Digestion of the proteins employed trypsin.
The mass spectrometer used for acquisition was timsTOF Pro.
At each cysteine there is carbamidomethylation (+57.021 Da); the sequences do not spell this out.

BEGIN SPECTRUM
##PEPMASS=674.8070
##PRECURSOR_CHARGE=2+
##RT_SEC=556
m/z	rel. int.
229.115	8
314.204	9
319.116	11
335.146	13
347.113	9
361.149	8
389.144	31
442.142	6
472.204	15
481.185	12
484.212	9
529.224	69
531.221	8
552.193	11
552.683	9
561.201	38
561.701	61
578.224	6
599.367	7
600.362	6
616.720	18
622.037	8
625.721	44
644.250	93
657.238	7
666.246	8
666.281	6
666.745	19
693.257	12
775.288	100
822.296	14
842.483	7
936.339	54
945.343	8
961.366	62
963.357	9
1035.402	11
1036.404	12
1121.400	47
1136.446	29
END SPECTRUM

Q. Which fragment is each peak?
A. y4 (578.22) | y5 (693.26) | y6 (822.30) | y7 (936.34) | y8 (1035.40) | y9 (1136.45) | b3 (314.20) | y4-NH3 (561.20) | y8 isotope (1036.40)

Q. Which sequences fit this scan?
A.
1. LVTVNEDCNER 0.99

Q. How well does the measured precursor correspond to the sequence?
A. Taking 674.8117 as the calculated m/z, the error equals -7.0 ppm.

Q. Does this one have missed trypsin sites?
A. Zero missed sites.

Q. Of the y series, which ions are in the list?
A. y4, y5, y6, y7, y8 and y9.

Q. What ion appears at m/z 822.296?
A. That's y6 at m/z 822.296, in other words the last 6 residues (EDCNER), charge 1+.